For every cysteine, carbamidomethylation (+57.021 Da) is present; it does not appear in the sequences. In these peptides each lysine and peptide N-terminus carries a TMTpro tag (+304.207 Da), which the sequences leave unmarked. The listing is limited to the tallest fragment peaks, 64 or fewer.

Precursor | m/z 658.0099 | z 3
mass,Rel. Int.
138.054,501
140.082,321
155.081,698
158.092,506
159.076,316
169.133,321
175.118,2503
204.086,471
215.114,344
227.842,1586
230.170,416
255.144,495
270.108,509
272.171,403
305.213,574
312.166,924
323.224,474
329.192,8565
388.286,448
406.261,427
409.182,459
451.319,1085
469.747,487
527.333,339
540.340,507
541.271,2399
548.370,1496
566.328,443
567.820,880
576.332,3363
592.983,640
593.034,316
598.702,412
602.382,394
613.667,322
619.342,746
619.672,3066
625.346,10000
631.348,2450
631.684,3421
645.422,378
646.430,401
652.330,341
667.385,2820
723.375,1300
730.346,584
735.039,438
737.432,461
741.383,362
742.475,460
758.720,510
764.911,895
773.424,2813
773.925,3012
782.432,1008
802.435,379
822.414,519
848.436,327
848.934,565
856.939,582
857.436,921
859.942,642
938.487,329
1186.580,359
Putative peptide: ARRPPGPDLS[+79.9663]PDGPR
Probability: 0.99
Modified residues: phosphorylation on S10; Elemental formula: C75[13C]7H136N25[15N]2O27P; Calculated mass: 1971.0012 Da; Precursor mass error: +3.4 ppm; Matched intensity: 58%; Bond coverage: 5 of 14; Source protein: Fibroblast growth factor receptor 4 (FGFR4, P22455); Protein positions: 564-578; Neutral mass: 1971.008 Da
Peaks accounted for: 625.35 [parent-H3PO4+++], 329.19 [y3], 576.33 [b8++], 773.93 [b12-H3PO4++ 13C], 667.39 [b10-H3PO4++], 773.42 [b12-H3PO4++], 175.12 [y1], 541.27 [y5], 723.38 [y7-H3PO4], 312.17 [y3-NH3], 567.82 [b8-NH3++], 155.08 [int PG], 305.21 [cleaved tag], 822.41 [b12++], 270.11 [int GPD], 158.09 [y1-NH3], 255.14 [y2-NH3], 272.17 [y2], 1186.58 [y12-H3PO4], 652.33 [parent-NH3+++]

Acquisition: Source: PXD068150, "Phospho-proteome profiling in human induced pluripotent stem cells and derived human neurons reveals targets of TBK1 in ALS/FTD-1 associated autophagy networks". Origin (species): Homo sapiens. Recorded for this sample: method: TMTpro 18-plex, Orbitrap HCD MS2. Protease for the digest: trypsin. Fragmentation used: HCD.